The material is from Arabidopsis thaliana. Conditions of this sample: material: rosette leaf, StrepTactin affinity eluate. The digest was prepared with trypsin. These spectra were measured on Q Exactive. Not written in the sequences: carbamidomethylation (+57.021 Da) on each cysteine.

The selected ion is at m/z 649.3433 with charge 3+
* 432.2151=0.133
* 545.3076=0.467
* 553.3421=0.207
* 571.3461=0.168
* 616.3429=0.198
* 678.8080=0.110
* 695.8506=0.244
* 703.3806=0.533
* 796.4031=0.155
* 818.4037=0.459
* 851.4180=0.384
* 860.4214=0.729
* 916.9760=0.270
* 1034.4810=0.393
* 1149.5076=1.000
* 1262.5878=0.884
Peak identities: 432.2151 y3, 545.3076 y4, 616.3429 y5, 695.8506 y12++, 703.3806 y6, 818.4037 y7, 851.4180 y15-H2O++, 860.4214 y15++, 916.9760 y16++, 1034.4810 y9, 1149.5076 y10, 1262.5878 y11
Peptide: LLESLKLDSEDSALEQR
Certainty: high
Theoretical neutral mass: 1945.0004 Da
Precursor mass error: +3.9 ppm
Matched intensity: 90%
Bonds covered: 11 of 16
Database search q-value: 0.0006
Order not shown by the fragments: E3-L5, S9-E10, E15-R17